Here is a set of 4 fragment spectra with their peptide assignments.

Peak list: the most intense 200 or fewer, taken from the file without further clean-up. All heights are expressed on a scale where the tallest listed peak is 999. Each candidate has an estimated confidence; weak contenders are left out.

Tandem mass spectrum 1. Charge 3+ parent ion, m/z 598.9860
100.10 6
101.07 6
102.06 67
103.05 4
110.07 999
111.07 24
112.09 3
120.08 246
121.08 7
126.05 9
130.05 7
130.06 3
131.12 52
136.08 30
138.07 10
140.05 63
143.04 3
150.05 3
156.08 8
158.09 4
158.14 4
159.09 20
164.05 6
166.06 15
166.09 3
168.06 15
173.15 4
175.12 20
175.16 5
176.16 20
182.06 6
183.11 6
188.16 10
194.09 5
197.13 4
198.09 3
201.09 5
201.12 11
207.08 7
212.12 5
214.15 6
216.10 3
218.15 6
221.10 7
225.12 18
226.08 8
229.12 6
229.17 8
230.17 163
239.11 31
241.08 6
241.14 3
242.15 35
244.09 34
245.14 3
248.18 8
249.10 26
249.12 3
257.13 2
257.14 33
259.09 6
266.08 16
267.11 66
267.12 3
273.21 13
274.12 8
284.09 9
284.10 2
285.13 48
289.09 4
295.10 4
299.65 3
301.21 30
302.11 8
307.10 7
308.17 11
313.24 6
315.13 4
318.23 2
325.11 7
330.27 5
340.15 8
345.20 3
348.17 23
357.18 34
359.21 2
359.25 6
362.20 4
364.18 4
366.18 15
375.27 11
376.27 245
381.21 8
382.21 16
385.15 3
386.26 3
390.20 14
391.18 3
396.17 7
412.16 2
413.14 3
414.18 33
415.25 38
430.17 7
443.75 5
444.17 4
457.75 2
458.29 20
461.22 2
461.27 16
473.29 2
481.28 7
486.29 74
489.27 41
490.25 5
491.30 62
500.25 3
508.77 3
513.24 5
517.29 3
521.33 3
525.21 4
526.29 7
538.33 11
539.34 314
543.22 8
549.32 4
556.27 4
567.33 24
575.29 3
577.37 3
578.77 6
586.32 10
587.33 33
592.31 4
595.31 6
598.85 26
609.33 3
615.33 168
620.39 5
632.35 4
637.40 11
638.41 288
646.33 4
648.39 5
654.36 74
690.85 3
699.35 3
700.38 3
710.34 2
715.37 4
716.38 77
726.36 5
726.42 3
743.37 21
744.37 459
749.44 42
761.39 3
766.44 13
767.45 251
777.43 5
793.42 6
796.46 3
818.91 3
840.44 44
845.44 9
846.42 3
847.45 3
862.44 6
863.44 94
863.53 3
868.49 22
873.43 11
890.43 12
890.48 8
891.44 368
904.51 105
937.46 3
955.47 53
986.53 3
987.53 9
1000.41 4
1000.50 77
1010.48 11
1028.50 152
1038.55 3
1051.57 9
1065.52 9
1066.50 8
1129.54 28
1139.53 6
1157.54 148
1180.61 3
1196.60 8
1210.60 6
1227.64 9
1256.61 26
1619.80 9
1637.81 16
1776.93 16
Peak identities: 376.27 [y(1) +K[TMT6plex]], 539.34 [y(2) +Y], 638.41 [y(3) +V], 767.45 [y(4) +E], 904.51 [y(5) +H], 1051.57 [y(6) +F], 526.29 [y(6) 2+], 1180.61 [y(7) +E], 690.85 [y(9) 2+ +AE], 301.21 [b(1) +[TMT6plex]-A], 415.25 [b(2) +N], 486.29 [b(3) +A], 615.33 [b(4) +E], 744.37 [b(5) +E], 891.44 [b(6) +F], 1028.50 [b(7) +H], 1157.54 [b(8) +E], 1256.61 [b(9) +V], 710.34 [b(10) 2+ +Y], 359.25 [y(1)-NH3], 521.33 [y(2)-H2O], 620.39 [y(3)-H2O], 749.44 [y(4)-H2O], 443.75 [y(5)-H2O 2+], 517.29 [y(6)-H2O 2+], 646.33 [y(8)-H2O 2+], 726.36 [b(5)-H2O], 873.43 [b(6)-H2O], 1010.48 [b(7)-H2O], 1139.53 [b(8)-H2O], 273.21 [a(1)], 458.29 [a(3)], 587.33 [a(4)], 716.38 [a(5)], 863.44 [a(6)], 1000.50 [a(7)], 1129.54 [a(8)], 201.09 [int. AE], 201.12 [int. EV-CO], 229.12 [int. EV], 239.11 [int. HE-CO], 241.08 [int. EE-H2O], 249.10 [int. HE-H2O], 257.14 [int. FH-CO], 259.09 [int. EE], 267.11 [int. HE], 285.13 [int. FH], 315.13 [int. NAE], 348.17 [int. HEV-H2O], 366.18 [int. HEV], 396.17 [int. EFH-H2O], 414.18 [int. EFH], 444.17 [int. NAEE], 513.24 [int. FHEV], 543.22 [int. EEFH], 102.06 [imm(E)], 110.07 [imm(H)], 120.08 [imm(F)], 136.08 [imm(Y)], 230.17 [tag ion], 111.07 [imm(H) isotope], 121.08 [imm(F) isotope]
Peptide matches:
1. [TMT6plex]-ANAEEFHEVYK[TMT6plex] | almost certain
Elemental formula: C76[13C]8H125N17[15N]2O24
Theoretical neutral mass: 1793.9354 Da

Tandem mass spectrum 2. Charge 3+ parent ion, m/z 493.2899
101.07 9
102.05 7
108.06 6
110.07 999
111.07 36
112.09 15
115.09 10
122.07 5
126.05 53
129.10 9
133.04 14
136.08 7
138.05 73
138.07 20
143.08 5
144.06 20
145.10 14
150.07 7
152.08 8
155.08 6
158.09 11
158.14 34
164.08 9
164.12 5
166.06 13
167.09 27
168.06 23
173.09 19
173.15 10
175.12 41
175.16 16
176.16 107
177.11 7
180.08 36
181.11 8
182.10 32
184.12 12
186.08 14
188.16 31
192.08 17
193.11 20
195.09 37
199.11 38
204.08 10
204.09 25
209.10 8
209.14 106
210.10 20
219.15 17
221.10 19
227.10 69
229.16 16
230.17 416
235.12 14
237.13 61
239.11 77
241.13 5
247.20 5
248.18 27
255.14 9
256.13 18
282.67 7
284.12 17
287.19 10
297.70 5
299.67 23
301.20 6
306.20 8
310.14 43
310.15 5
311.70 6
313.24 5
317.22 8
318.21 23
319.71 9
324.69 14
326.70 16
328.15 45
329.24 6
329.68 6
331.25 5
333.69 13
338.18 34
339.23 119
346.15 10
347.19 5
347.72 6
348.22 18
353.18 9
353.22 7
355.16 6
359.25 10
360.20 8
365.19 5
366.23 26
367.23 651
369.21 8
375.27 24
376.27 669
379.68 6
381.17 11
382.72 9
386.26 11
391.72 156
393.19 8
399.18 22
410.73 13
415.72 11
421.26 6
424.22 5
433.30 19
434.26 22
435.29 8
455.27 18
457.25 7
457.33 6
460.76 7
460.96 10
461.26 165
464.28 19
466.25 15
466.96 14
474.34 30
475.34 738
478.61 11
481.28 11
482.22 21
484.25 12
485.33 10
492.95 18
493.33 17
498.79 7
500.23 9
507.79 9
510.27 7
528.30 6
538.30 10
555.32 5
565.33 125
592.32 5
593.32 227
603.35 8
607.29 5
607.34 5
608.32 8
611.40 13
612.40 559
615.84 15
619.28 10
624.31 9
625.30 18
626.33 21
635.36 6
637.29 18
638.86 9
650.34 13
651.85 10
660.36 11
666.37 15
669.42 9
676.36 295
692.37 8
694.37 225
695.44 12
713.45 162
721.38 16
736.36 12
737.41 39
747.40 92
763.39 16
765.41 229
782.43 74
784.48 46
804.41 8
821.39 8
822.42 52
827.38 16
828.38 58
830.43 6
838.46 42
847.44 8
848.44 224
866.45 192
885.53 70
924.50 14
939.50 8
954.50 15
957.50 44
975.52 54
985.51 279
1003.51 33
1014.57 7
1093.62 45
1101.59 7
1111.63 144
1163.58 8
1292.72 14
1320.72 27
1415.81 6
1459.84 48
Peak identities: 376.27 [y(1) +K[TMT6plex]], 475.34 [y(2) +V], 612.40 [y(3) +H], 713.45 [y(4) +T], 784.48 [y(5) +A], 885.53 [y(6) +T], 1014.57 [y(7) +E], 507.79 [y(7) 2+], 1111.63 [y(8) +P], 367.23 [b(1) +[TMT6plex]-H], 184.12 [b(1) 2+], 464.28 [b(2) +P], 593.32 [b(3) +E], 694.37 [b(4) +T], 765.41 [b(5) +A], 866.45 [b(6) +T], 1003.51 [b(7) +H], 359.25 [y(1)-NH3], 457.33 [y(2)-H2O], 695.44 [y(4)-H2O], 348.22 [y(4)-H2O 2+], 434.26 [y(6)-H2O 2+], 498.79 [y(7)-H2O 2+], 1093.62 [y(8)-H2O], 676.36 [b(4)-H2O], 747.40 [b(5)-H2O], 848.44 [b(6)-H2O], 985.51 [b(7)-H2O], 339.23 [a(1)], 565.33 [a(3)], 666.37 [a(4)], 737.41 [a(5)], 838.46 [a(6)], 975.52 [a(7)], 145.10 [int. TA-CO], 155.08 [int. TA-H2O], 173.09 [int. TA], 199.11 [int. PE-CO], 209.14 [int. HV-CO], 221.10 [int. TH-H2O], 227.10 [int. PE], 237.13 [int. HV], 239.11 [int. TH], 310.14 [int. PET-H2O], 328.15 [int. PET], 338.18 [int. THV], 399.18 [int. PETA], 500.23 [int. PETAT], 637.29 [int. PETATH], 102.05 [imm(E)], 110.07 [imm(H)], 230.17 [tag ion], 111.07 [imm(H) isotope]
Peptide matches:
1. [TMT6plex]-HPETATHVK[TMT6plex] | almost certain
Elemental formula: C60[13C]8H110N16[15N]2O18
Theoretical neutral mass: 1476.8455 Da

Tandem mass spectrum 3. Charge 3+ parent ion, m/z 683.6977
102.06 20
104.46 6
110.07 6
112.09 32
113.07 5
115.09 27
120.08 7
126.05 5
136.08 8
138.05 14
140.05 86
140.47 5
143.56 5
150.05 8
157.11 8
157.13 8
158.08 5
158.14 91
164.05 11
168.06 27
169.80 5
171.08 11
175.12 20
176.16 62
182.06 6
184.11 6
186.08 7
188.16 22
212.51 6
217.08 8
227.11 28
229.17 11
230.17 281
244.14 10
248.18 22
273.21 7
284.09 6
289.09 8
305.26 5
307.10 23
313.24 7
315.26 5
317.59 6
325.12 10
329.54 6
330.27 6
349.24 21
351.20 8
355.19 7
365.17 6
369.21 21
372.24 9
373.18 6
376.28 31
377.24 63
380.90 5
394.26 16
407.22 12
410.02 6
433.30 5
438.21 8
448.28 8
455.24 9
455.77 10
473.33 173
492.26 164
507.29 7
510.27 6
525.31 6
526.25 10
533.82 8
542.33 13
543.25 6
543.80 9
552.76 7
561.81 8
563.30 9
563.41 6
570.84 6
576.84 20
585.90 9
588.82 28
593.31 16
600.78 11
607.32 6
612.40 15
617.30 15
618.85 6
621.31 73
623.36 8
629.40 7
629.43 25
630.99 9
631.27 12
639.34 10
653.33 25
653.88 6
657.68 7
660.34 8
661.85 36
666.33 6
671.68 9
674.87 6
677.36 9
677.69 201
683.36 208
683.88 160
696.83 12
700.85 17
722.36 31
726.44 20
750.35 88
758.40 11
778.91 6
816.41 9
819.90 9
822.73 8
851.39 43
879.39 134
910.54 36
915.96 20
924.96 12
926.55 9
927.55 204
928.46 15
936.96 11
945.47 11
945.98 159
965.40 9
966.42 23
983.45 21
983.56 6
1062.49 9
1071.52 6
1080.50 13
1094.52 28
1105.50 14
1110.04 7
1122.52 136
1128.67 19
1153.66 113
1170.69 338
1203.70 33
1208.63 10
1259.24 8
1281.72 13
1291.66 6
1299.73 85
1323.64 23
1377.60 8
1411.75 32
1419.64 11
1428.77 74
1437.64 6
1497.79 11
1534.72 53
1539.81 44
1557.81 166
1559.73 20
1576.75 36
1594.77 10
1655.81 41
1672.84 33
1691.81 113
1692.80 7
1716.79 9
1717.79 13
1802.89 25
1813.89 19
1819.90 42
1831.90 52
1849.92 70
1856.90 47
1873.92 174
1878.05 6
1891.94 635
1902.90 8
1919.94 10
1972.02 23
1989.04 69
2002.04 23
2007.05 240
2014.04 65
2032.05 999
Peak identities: 376.28 [y(1) +K[TMT6plex]], 473.33 [y(2) +P], 629.43 [y(3) +R], 372.24 [y(4) 2+ +N], 927.55 [y(6) +PS], 542.33 [y(7) 2+ +R], 1170.69 [y(8) +S], 1299.73 [y(9) +E], 1428.77 [y(10) +E], 1557.81 [y(11) +E], 1672.84 [y(12) +D], 377.24 [b(1) +[TMT6plex]-F], 492.26 [b(2) +D], 621.31 [b(3) +E], 750.35 [b(4) +E], 879.39 [b(5) +E], 966.42 [b(6) +S], 1122.52 [b(7) +R], 1576.75 [b(11)], 612.40 [y(3)-NH3], 726.44 [y(4)-NH3], 455.77 [y(6)-NH3 2+], 533.82 [y(7)-NH3 2+], 1153.66 [y(8)-NH3], 576.84 [y(8)-H2O 2+], 1281.72 [y(9)-H2O], 1411.75 [y(10)-NH3], 1539.81 [y(11)-H2O], 1105.50 [b(7)-NH3], 552.76 [b(7)-H2O 2+], 1559.73 [b(11)-NH3], 349.24 [a(1)], 593.31 [a(3)], 722.36 [a(4)], 851.39 [a(5)], 1094.52 [a(7)], 677.69 [precursor-H2O 3+], 373.18 [int. ESR], 455.24 [int. RPSN], 102.06 [imm(E)], 112.09 [imm(R-NH3)], 120.08 [imm(F)], 230.17 [tag ion]
Peptide matches:
1. [TMT6plex]-FDEEESRPSNRPK[TMT6plex] | almost certain
Elemental formula: C82[13C]8H143N23[15N]2O29
Theoretical neutral mass: 2048.0693 Da

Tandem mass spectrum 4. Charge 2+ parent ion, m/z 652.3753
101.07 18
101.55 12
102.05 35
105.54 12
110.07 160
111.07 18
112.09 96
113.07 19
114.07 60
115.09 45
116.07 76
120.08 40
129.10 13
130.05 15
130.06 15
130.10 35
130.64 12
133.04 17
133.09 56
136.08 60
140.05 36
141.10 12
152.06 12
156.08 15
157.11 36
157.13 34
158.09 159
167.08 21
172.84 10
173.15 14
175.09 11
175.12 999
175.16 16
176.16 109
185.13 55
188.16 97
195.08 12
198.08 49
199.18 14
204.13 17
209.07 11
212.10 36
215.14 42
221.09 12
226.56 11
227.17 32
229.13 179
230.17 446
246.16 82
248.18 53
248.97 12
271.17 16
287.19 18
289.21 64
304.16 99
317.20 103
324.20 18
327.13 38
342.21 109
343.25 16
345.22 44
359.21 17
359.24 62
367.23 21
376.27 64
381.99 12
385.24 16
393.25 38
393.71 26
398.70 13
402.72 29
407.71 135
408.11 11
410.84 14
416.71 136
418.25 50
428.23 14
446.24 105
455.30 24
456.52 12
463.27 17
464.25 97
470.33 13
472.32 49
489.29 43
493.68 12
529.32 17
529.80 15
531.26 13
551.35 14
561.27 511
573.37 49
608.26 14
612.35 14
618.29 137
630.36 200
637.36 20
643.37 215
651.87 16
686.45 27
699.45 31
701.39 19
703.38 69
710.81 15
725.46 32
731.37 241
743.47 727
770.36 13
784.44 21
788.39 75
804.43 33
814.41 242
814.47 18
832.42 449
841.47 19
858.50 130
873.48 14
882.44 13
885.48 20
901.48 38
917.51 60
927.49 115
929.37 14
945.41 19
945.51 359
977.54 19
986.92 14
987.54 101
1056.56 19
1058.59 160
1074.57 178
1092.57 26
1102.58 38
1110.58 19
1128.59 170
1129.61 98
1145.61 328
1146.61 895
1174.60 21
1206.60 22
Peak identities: 175.12 [y(1) +R], 246.16 [y(2) +A], 359.24 [y(3) +L], 472.32 [y(4) +L], 573.37 [y(5) +T], 287.19 [y(5) 2+], 686.45 [y(6) +L], 743.47 [y(7) +G], 858.50 [y(8) +D], 987.54 [y(9) +E], 317.20 [b(1) +[TMT6plex]-S], 446.24 [b(2) +E], 561.27 [b(3) +D], 618.29 [b(4) +G], 731.37 [b(5) +L], 832.42 [b(6) +T], 945.51 [b(7) +L], 1058.59 [b(8) +L], 157.11 [y(1)-H2O], 158.09 [y(1)-NH3], 229.13 [y(2)-NH3], 342.21 [y(3)-NH3], 455.30 [y(4)-NH3], 725.46 [y(7)-H2O], 841.47 [y(8)-NH3], 428.23 [b(2)-H2O], 814.41 [b(6)-H2O], 927.49 [b(7)-H2O], 289.21 [a(1)], 418.25 [a(2)], 703.38 [a(5)], 804.43 [a(6)], 917.51 [a(7)], 643.37 [precursor-H2O 2+], 157.13 [int. LA-CO], 185.13 [int. LA], 199.18 [int. LL-CO], 215.14 [int. LT], 227.17 [int. LL], 385.24 [int. GLTL], 102.05 [imm(E)], 112.09 [imm(R-NH3)], 230.17 [tag ion]
Peptide matches:
1. [TMT6plex]-SEDGLTLLAR | almost certain
Elemental formula: C53[13C]4H99N14[15N]O19
Theoretical neutral mass: 1302.7346 Da

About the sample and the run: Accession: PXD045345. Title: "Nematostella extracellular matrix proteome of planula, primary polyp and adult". Sample: Nematostella vectensis. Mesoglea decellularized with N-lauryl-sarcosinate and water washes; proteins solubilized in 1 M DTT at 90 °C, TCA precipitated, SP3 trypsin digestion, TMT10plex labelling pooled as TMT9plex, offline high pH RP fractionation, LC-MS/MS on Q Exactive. The protease used was trypsin. The measurements were made on Q Exactive.